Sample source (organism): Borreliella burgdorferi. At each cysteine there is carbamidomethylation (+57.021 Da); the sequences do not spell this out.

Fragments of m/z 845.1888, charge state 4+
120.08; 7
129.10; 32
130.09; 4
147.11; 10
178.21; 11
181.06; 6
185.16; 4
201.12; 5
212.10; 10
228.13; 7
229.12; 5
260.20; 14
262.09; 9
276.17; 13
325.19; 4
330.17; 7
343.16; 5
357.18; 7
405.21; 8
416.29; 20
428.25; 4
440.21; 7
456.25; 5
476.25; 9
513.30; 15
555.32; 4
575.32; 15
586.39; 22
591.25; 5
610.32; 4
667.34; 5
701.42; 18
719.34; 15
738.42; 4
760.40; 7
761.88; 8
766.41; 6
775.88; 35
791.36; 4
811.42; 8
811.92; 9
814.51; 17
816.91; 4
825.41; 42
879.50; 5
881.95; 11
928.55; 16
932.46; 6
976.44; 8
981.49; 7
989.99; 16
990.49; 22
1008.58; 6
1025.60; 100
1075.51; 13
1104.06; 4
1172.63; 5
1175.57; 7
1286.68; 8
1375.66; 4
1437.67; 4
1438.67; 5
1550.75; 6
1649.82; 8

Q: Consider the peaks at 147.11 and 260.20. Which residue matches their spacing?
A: The gap comes to 113.09. The residue that fits is leucine or isoleucine (L/I), residue mass 113.08.

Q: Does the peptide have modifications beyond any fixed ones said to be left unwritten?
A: The answer is yes: oxidation on M21.

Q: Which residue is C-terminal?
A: K (lysine).

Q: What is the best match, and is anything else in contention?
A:
1) FKEAVGQGDKDFDLVITDINM(ox)PNLDGIGVIK, almost certain, 99%

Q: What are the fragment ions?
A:
imm F: 120.08
y1-H2O: 129.10
y1-NH3: 130.09
y1: 147.11
int DL-CO: 201.12
int PN: 212.10
int IN: 228.13
int DL: 229.12
y2: 260.20
int NM(ox): 262.09
b2: 276.17
int PNL: 325.19
int ITD: 330.17
int DIN: 343.16
int EAVG: 357.18
b3: 405.21
y4: 416.29
int KEAV: 428.25
int PNLD: 440.21
b4: 476.25
y10++: 513.30
b5: 575.32
y6: 586.39
int PNLDGI: 610.32
y7: 701.42
b13++: 719.34
b7: 760.40
b14++: 775.88
y8: 814.51
b15-NH3++: 816.91
b15++: 825.41
b16++: 881.95
y9: 928.55
b18-NH3++: 981.49
b18++: 989.99
b18++ iso1: 990.49
y10-NH3: 1008.58
y10: 1025.60
y11: 1172.63
b11: 1175.57
y12: 1286.68
b13: 1437.67
b13 iso1: 1438.67
b14: 1550.75
b15: 1649.82

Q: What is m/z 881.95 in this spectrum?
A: The peak at m/z 881.95 belongs to b16++, i.e. the first 16 residues (FKEAVGQGDKDFDLVI), charge 2+.